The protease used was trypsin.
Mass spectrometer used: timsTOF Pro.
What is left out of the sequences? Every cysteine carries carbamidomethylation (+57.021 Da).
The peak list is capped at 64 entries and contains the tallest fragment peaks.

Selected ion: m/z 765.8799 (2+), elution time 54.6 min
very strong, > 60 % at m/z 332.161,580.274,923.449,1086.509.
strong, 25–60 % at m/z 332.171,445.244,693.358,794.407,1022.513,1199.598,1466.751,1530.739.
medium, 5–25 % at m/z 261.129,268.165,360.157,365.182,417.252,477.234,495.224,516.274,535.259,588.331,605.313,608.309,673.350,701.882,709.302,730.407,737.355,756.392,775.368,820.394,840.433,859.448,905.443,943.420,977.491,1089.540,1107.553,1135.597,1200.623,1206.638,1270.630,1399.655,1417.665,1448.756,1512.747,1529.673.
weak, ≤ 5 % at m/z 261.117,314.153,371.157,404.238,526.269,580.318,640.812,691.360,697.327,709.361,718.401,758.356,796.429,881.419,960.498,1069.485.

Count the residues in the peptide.
Number of residues: 13.

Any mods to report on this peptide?
Yes, this peptide has oxidation on M2 and oxidation on M12.

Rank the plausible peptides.
LM(+15.99)ALYETISQAM(+15.99)K - 0.99

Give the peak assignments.
| m/z | ion |
|---|---|
| 261.129 | b2 |
| 268.165 | b3-CH4SO |
| 314.153 | b3-H2O |
| 332.161 | b3 |
| 365.182 | y3 |
| 417.252 | a4 |
| 445.244 | b4 |
| 477.234 | internal ALYE |
| 495.224 | internal M(+15.99)ALY |
| 516.274 | y5-CH4SO |
| 580.274 | y5 |
| 580.318 | a5 |
| 608.309 | b5 |
| 673.350 | b6-CH4SO |
| 693.358 | y6 |
| 709.361 | a6 |
| 730.407 | y7-CH4SO |
| 737.355 | b6 |
| 794.407 | y7 |
| 820.394 | b7-H2O |
| 859.448 | y8-CH4SO |
| 905.443 | y8-H2O |
| 923.449 | y8 |
| 1022.513 | y9-CH4SO |
| 1069.485 | y9-NH3 |
| 1086.509 | y9 |
| 1135.597 | y10-CH4SO |
| 1199.598 | y10 |
| 1206.638 | y11-CH4SO |
| 1270.630 | y11 |
| 1399.655 | y12-H2O |
| 1417.665 | y12 |
| 1530.739 | precursor |